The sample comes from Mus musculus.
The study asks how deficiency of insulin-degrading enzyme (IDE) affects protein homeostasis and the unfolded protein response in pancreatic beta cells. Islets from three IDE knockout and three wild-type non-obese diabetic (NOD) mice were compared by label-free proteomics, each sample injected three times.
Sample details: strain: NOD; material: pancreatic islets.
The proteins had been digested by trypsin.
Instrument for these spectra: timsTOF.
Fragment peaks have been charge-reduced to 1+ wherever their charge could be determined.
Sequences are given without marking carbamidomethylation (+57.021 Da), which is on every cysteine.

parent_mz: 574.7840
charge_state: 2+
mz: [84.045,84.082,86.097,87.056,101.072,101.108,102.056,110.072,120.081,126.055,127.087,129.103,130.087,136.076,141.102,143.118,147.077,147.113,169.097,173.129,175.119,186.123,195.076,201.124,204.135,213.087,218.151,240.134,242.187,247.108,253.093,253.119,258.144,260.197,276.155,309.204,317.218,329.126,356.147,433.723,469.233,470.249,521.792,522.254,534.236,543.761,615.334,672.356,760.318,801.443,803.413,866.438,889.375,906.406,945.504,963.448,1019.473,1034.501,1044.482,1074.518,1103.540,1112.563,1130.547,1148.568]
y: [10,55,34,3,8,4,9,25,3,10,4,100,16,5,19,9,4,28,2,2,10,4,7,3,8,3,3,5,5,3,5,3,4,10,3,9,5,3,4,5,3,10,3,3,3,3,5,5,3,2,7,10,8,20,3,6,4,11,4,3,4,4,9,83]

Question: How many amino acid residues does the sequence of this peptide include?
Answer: Its length is 9 residues.

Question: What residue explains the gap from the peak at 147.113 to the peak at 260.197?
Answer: Taking the difference yields 113.084, in agreement with leucine or isoleucine (L/I), residue mass 113.084.

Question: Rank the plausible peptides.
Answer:
1. KEQMNEELK (confidence 98%)

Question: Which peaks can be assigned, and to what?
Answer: 147.113 y1 | 260.197 y2 | 258.144 b2 | 889.375 b7 | 129.103 y1-H2O | 130.087 y1-NH3 | 242.187 y2-H2O | 240.134 b2-H2O | 101.108 a1 | 1148.568 precursor | 84.045 imm. E-H2O | 84.082 imm. K-NH3 | 86.097 imm. L/I | 87.056 imm. N | 101.072 imm. Q | 102.056 imm. E

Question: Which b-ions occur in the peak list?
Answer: b2 and b7.

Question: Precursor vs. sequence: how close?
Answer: The deviation from the calculated m/z of 574.7844 is -0.8 ppm.